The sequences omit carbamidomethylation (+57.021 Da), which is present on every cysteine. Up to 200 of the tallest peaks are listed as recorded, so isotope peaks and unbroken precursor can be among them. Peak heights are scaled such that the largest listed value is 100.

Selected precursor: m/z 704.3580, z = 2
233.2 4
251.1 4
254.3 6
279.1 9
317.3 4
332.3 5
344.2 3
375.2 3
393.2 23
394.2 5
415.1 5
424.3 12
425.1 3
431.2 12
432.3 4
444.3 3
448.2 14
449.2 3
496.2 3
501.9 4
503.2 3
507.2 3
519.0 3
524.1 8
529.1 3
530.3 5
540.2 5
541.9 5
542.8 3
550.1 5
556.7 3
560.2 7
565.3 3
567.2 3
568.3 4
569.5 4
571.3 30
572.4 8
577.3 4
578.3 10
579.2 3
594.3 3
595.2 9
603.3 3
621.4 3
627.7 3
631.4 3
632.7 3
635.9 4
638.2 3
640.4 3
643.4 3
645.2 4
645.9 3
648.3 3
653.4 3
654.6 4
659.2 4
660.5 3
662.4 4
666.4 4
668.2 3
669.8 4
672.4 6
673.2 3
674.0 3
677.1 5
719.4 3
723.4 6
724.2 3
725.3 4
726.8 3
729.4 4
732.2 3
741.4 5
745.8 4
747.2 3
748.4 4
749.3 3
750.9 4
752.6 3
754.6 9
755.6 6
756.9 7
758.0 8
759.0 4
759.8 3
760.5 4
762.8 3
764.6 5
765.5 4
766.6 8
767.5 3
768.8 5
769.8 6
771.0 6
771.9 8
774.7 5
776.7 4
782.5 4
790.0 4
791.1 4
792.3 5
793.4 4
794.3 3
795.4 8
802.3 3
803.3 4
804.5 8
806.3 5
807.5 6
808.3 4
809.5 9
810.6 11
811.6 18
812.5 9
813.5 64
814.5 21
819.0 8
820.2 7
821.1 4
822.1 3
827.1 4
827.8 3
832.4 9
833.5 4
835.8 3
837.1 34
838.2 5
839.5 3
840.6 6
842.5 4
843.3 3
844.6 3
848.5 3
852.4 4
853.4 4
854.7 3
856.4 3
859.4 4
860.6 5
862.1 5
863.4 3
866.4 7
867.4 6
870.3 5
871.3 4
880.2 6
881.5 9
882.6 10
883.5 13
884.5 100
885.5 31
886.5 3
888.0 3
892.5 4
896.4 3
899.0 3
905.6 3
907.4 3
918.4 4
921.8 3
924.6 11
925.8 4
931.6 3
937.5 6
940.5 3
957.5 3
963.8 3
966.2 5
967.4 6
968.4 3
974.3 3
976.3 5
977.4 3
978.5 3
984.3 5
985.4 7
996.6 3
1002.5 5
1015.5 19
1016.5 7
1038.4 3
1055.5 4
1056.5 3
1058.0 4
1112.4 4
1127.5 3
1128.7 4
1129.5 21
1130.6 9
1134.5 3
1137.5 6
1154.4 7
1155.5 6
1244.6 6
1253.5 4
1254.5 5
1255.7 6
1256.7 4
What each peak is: 251.1 is a(2), 279.1 is b(2), 393.2 is b(3), 394.2 is b(3) 13C, 424.3 is y(4), 425.1 is y(4) 13C, 524.1 is b(4), 567.2 is a(5), 571.3 is y(5), 572.4 is y(5) 13C, 578.3 is b(5)-NH3, 579.2 is b(5)-NH3 13C, 595.2 is b(5), 813.5 is y(7), 814.5 is y(7) 13C, 884.5 is y(8), 885.5 is y(8) 13C, 967.4 is b(8)-NH3, 968.4 is b(8)-NH3 13C, 1015.5 is y(9), 1016.5 is y(9) 13C, 1038.4 is b(9)-NH3, 1055.5 is b(9), 1056.5 is b(9) 13C, 1129.5 is y(10), 1130.6 is y(10) 13C, 1137.5 is b(10)-NH3, 1244.6 is y(11)
Best candidate: YDNMAELFAVVK[+8.0142] - secure
Mods: a heavy SILAC label on K12 | Elemental formula: C58[13C]6H98N12[15N]2O19S | Monoisotopic mass: 1406.6995 Da | Explained intensity: 34% | Bond coverage: 8 of 11 | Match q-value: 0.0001 | Protein match: Vacuolar protein sorting-associated protein 28 homolog (VPS28, Q9UK41) | Protein positions: 36-47 | Protein's organism: Homo sapiens | Precursor neutral mass: 1406.701 Da

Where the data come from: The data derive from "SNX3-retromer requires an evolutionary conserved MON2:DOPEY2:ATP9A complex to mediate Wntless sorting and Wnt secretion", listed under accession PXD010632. The sample was taken from Homo sapiens. SILAC-labelled (light/medium/heavy) RPE-1 cells lysed in NP40 buffer; GFP nanotrap immunoisolation; pooled beads eluted in LDS buffer; SDS-PAGE separation; LC-MS/MS on LTQ Orbitrap Velos. The sample was digested using trypsin. The mass spectrometer used was LTQ Orbitrap Velos, with CID as the fragmentation method. Low-resolution MS/MS; allow 0.5 m/z on fragment masses.